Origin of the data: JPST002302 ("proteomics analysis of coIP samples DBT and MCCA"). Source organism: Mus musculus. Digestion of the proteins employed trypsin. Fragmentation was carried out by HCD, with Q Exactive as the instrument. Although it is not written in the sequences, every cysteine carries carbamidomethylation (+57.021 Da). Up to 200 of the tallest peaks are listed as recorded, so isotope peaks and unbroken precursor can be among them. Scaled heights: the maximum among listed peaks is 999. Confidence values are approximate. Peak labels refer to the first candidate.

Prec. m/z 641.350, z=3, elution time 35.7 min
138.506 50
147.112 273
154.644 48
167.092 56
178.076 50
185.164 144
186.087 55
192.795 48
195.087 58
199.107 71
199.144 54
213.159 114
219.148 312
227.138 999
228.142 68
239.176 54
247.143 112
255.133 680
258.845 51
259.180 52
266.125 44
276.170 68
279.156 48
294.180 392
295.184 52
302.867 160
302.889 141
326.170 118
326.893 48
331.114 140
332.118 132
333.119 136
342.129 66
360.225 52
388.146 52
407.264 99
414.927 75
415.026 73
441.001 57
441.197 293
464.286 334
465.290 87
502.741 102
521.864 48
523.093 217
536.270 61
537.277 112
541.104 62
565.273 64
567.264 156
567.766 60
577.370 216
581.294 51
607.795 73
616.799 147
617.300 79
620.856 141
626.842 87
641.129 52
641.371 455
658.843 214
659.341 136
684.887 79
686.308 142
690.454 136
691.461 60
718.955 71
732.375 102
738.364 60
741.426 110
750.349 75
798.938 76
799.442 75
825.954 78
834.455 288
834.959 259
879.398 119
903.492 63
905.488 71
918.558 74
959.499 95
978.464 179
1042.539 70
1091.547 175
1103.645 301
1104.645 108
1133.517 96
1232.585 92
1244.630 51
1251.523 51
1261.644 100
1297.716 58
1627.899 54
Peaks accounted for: 147.112 (y1), 294.180 (y2), 407.264 (y3), 464.286 (y4), 577.370 (y5), 690.454 (y6), 918.558 (y8), 1103.645 (y10), 620.856 (y11²⁺), 1297.716 (y12), 684.887 (y13²⁺), 741.426 (y14²⁺), 798.938 (y15²⁺), 834.455 (y16²⁺), 255.133 (b2), 326.170 (b3), 441.197 (b4), 502.741 (b10²⁺), 1133.517 (b11), 567.264 (b11²⁺), 1232.585 (b12), 616.799 (b12²⁺), 276.170 (y2-H2O), 536.270 (b5-H2O), 607.795 (b12-H2O²⁺), 227.138 (a2), 167.092 (int. GH-CO), 185.164 (int. VL-CO), 186.087 (int. GQ), 195.087 (int. GH), 213.159 (int. VL), 266.125 (int. AGH), 228.142 (a2 iso1), 295.184 (y2 iso1), 465.290 (y4 iso1), 567.766 (b11²⁺ iso1), 617.300 (b12²⁺ iso1), 691.461 (y6 iso1), 799.442 (y15²⁺ iso1), 834.959 (y16²⁺ iso1), 1104.645 (y10 iso1)
Peptide: (+26)-VEADLAGHGQEVLIGLFK [65%]
Observed mass: 1921.028 Da